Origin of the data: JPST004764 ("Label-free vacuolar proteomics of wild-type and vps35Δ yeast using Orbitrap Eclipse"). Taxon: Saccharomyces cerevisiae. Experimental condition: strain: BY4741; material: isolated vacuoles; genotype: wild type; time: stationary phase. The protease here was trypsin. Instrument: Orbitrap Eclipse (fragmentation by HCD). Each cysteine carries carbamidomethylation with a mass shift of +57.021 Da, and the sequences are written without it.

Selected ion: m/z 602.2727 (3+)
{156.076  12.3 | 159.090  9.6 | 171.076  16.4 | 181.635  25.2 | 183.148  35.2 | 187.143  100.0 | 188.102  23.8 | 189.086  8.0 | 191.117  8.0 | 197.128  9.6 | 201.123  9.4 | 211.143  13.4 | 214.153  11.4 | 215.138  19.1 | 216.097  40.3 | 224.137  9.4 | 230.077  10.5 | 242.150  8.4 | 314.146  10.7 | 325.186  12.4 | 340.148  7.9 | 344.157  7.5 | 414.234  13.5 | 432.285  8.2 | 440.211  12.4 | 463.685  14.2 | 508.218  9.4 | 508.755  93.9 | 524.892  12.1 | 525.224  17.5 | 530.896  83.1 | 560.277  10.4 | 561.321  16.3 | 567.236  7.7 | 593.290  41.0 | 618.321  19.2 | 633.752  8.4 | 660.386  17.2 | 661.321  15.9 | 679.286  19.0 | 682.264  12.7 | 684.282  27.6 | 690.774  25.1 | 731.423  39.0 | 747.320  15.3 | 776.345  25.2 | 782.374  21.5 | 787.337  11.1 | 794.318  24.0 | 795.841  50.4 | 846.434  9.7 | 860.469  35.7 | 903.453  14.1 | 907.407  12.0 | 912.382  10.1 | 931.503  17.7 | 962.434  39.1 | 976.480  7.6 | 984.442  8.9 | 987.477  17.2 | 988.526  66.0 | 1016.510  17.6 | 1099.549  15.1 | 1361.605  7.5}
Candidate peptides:
* TIPLNDEDLDGNGHGTH	confident, 99%
Formula: C74H113N23O30 | Precursor mass error: -3.4 ppm | Cleavages seen: 10 of 16 | Neutral mass: 1803.796 Da
Peak annotations: 156.076 y1 | 187.143 a2 | 197.128 b2-H2O | 215.138 b2 | 314.146 y3 | 325.186 PLN internal | 340.148 y7++ | 440.211 PLND internal | 508.218 y5 | 530.896 y15+++ | 567.236 y11-H2O++ | 633.752 y12++ | 679.286 y7 | 682.264 y13-NH3++ | 684.282 PLNDED internal | 690.774 y13++ | 747.320 y14++ | 787.337 y15-NH3++ | 794.318 y8 | 795.841 y15++ | 907.407 y9